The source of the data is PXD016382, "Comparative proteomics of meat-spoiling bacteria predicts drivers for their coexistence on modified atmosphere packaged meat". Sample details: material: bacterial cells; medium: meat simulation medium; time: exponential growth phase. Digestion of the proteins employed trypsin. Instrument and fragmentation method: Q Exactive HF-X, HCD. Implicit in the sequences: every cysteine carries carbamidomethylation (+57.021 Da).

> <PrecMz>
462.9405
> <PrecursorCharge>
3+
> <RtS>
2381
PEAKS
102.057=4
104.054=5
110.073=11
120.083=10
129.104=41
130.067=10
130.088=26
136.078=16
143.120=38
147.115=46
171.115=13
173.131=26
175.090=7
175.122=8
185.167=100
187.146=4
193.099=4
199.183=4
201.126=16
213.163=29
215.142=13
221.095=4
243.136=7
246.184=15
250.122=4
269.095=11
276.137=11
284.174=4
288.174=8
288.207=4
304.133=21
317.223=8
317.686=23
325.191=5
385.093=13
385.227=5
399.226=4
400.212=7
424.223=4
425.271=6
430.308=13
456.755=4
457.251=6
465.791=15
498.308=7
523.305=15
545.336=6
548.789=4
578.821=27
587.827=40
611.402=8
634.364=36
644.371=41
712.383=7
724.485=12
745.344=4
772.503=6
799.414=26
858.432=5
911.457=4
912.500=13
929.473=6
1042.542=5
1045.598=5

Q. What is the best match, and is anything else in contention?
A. VLEN(deam)GTKVDIAVK 99%

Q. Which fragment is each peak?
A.
mz,ion
102.057,imm(E)
129.104,y(1)-18
130.088,y(1)-17
143.120,internal AV-28
147.115,y(1)
171.115,internal AV
185.167,a(2)
213.163,b(2)
215.142,internal LE-28
243.136,internal LE
246.184,y(2)
317.223,y(3)
399.226,internal VDIA
430.308,y(4)
465.791,y(9)(2+)
523.305,y(10)(2+)
545.336,y(5)
578.821,y(11)-18(2+)
587.827,y(11)(2+)
644.371,y(12)(2+)
772.503,y(7)
1045.598,y(10)